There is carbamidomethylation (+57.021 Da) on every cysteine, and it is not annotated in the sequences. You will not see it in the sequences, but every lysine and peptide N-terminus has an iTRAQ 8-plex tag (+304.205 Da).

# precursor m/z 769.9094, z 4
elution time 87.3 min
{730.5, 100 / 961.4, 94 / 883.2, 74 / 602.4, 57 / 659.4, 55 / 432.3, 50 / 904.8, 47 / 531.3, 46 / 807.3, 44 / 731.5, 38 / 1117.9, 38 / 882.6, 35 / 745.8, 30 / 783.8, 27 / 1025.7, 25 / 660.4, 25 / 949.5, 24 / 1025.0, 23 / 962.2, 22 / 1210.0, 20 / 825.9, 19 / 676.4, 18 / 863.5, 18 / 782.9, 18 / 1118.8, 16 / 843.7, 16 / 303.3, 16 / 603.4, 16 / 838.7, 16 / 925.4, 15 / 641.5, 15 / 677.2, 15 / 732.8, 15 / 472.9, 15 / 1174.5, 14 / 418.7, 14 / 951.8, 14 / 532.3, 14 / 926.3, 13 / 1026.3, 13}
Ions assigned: y3 +AGR 303.3; y4 +E 432.3; y5 +V 531.3; y6 +Q 659.4; y7 +A 730.5; y8 +L 843.7; y16++ 863.5; b5 838.7; b6 +L 951.8; b15++ 904.8; b16++ +L 961.4; b17++ +Q 1025.0; b19++ +QG 1117.9; b20++ +L 1174.5; b21++ +A 1210.0; y20-H2O++ 1026.3; y6-H2O or b10++ 641.5; y5 13C 532.3; y6 13C 660.4; y7 13C 731.5
Suggested sequence: LEGSFLGGSEAGERLLQQGLAQVEAGR
Estimated confidence: almost certain
Not ruled out: none
Mods: only the fixed ones | Precursor mass error: -5.5 ppm | Backbone bonds with an ion: 12 of 26 | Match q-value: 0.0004 | Observed mass: 3075.608 Da

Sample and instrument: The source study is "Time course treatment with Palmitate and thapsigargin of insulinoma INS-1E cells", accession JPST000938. Taxonomy: Rattus rattus. Recorded for this sample: material: INS-1E insulinoma cells; strain: INS-1E. Proteins were subjected to digestion with trypsin. The spectra come from LTQ Orbitrap Velos, and fragmentation was by CID. Low-resolution MS/MS; allow 0.5 m/z on fragment masses.